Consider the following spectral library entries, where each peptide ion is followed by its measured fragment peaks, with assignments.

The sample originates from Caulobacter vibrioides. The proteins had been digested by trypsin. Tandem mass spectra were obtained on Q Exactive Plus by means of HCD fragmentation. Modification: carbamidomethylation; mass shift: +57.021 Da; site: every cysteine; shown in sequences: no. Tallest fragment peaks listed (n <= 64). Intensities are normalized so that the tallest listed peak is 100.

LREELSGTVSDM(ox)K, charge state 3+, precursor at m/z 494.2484
110.071 20
120.081 24
129.102 100 y1-H2O
147.113 21 y1
230.150 30 y2-CH4SO
294.150 68 y2
470.268 20
496.208 88 y4
528.277 86 b4
531.277 18 y5-CH4SO
595.273 27 y5
641.366 24 b5
Confidence: firm

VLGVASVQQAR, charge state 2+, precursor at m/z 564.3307
84.082 9
86.097 72 L/I immonium
110.072 3
115.087 3
120.081 10
129.102 35 int. GV-CO
136.076 8
143.081 4
143.118 3 int. LG-CO
157.097 3 int. GV
159.077 4 int. AS
171.112 8 int. LG
173.128 2
175.119 19 y1
177.103 3
185.165 100 a2
187.071 2
197.128 4
205.097 2
213.160 57 b2
228.134 8 int. VQ
240.134 3
242.150 24
246.155 2 y2
256.165 3
270.181 57 b3
327.203 2
327.238 3
341.218 7 int. LGVA
341.255 13 a4
355.235 8
369.249 3 b4
374.213 8 y3
412.288 2
426.272 2
502.271 18 y4
518.267 8
589.307 14
601.340 12 y5
660.344 25
688.373 39 y6
759.410 90 y7
759.548 3
773.426 24
858.475 8 y8
886.507 7
915.499 96 y9
915.681 3
1028.579 3 y10
Confidence: firm

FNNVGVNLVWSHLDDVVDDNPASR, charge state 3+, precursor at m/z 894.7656
186.124 14
217.097 29
228.525 8
229.092 8 int. NN
245.093 29 b2-NH3
262.119 100 b2
271.139 29 int. NVG
327.203 14 int. VNL
359.133 17 b3-NH3
376.162 71 b3
384.223 19 int. GVNL
413.179 17
467.223 10
475.230 12 b4
544.282 52 y5
659.311 14 y6
774.334 16 y7
863.891 18
873.404 15 y8
913.440 10
972.471 17 y9
1018.573 16
1026.495 11 y18 2+
1076.050 12
1087.504 29 y10
1096.537 11
1104.544 96 y20 2+
1202.518 32 y11
1211.590 16
1315.613 11 y12
1316.615 12 y12 isotope
1539.716 51 y14
1725.782 35 y15
1727.773 14
Confidence: firm

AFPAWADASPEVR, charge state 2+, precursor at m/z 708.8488
120.081 54 F immonium
129.103 7
130.065 6
132.081 4
141.102 67 int. PA-CO
159.092 82 W immonium
169.097 100 int. PA
175.119 19 y1
186.123 7
191.118 49 a2
195.914 5
219.113 22 b2
228.401 8
230.330 5
240.133 5
241.095 5
244.166 5
258.123 18 int. AW
274.187 39 y2
316.166 7 b3
327.180 5
355.177 44 int. PAW
387.202 6 b4
398.218 6
426.213 26 int. PAWA
483.254 6 y4-NH3
500.282 25 y4
541.242 5 int. PAWAD
587.316 23 y5
599.799 35 y11 2+
658.349 66 y6
773.376 58 y7
844.416 100 y8
1030.494 94 y9
1101.523 40 y10
1198.573 22 y11
Confidence: firm